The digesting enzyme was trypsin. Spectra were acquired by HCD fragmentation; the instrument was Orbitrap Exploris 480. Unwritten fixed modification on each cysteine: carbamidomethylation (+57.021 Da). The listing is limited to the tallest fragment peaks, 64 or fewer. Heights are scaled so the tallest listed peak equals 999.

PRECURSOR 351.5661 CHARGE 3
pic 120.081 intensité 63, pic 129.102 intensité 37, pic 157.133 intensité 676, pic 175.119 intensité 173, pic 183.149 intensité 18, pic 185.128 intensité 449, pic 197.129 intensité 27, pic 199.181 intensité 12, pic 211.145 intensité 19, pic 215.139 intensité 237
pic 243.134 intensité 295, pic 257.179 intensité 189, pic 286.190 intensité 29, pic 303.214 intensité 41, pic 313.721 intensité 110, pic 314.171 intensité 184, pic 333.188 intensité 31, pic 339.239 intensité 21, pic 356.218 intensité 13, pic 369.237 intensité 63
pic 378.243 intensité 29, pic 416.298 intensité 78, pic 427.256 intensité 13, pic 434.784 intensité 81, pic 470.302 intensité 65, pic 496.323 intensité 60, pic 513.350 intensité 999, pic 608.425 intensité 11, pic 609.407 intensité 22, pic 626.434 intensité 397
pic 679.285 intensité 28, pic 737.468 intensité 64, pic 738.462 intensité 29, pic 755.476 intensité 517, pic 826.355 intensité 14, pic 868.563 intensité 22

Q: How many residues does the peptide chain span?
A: Peptide length = 9 residues.

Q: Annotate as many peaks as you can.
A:
* 175.119 = y1
* 303.214 = y2
* 416.298 = y3
* 513.350 = y4
* 257.179 = y4^2
* 626.434 = y5
* 313.721 = y5^2
* 755.476 = y6
* 378.243 = y6^2
* 868.563 = y7
* 434.784 = y7^2
* 470.302 = y8^2
* 185.128 = b2
* 427.256 = b4
* 286.190 = y2-NH3
* 496.323 = y4-NH3
* 609.407 = y5-NH3
* 737.468 = y6-H2O
* 369.237 = y6-H2O^2
* 157.133 = a2
* 183.149 = int. LP-CO
* 211.145 = int. LP
* 215.139 = int. LE-CO
* 243.134 = int. LE
* 314.171 = int. ALE
* 339.239 = int. PLK
* 356.218 = int. LEL

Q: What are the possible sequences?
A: IALELPLKR (0.99)

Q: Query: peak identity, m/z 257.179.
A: m/z 257.179 = y4^2; the last 4 residues (PLKR), charge 2+.

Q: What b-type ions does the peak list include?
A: b2 and b4.

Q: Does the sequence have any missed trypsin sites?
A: 1 skipped, after K8.